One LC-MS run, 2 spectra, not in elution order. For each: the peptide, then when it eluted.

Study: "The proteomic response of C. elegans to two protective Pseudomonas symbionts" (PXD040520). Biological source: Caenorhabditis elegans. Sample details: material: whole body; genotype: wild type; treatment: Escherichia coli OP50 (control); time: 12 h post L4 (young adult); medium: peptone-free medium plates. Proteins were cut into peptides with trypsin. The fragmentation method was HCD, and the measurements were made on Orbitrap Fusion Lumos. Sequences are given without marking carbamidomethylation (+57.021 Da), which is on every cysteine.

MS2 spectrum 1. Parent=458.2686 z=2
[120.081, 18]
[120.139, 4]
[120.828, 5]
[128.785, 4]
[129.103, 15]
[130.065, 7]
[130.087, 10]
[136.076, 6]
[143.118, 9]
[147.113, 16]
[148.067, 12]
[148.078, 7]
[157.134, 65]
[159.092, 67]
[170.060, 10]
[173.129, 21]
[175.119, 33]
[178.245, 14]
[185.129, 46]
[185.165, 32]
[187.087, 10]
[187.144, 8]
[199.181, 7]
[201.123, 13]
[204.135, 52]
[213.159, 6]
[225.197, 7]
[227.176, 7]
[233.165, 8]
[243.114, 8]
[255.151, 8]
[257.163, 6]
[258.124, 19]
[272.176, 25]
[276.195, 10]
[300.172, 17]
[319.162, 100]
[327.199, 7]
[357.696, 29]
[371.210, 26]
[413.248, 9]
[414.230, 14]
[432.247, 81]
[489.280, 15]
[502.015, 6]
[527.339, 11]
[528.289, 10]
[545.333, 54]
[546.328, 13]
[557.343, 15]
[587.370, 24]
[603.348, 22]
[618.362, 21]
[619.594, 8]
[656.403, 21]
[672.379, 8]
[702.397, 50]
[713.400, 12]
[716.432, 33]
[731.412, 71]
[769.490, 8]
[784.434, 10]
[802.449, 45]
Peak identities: 147.113 y1 +K, 204.135 y2 +G, 319.162 y3 +N[+0.9840], 432.247 y4 +L, 545.333 y5 +L, 731.412 y6 +W, 802.449 y7 +A, 185.129 b2 +IA, 371.210 b3 +W, 129.103 y1-H2O, 130.087 y1-NH3, 357.696 y6-NH3^2+, 157.134 a2, 199.181 internal-LL-CO, 227.176 internal-LL, 258.124 internal-AW, 272.176 internal-WL-CO, 300.172 internal-WL, 159.092 imm. W
Best candidate: IAWLLN[+0.9840]GK [almost certain]
RT (min): 113.8

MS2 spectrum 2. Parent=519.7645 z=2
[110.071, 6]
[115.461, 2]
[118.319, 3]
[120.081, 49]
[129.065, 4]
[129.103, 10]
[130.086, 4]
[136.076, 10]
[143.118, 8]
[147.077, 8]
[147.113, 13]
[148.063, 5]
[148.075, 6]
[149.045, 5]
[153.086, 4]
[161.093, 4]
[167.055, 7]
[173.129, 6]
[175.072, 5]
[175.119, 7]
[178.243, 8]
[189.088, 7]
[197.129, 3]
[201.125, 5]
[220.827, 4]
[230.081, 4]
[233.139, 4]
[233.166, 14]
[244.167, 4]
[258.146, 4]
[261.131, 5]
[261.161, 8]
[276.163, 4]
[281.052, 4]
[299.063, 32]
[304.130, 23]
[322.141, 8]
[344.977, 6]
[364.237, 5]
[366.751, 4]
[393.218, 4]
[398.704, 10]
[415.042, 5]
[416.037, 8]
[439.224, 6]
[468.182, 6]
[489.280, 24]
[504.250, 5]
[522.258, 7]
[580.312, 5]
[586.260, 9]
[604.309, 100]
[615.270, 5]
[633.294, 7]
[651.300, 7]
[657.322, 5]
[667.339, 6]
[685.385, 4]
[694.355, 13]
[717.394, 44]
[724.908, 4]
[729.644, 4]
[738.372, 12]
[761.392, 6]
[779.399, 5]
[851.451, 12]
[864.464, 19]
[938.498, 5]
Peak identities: 175.119 y1 +R, 489.280 y4 +NVT, 604.309 y5 +N[+0.9840], 717.394 y6 +I, 864.464 y7 +F, 175.072 b2 +SS, 322.141 b3 +F, 304.130 b3-H2O, 147.077 a2, 173.129 internal-VT-CO, 201.125 internal-VT, 233.166 internal-FI-CO, 261.161 internal-FI, 120.081 imm. F
Best candidate: SSFIN[+0.9840]NVTR [almost certain]
RT (min): 63.2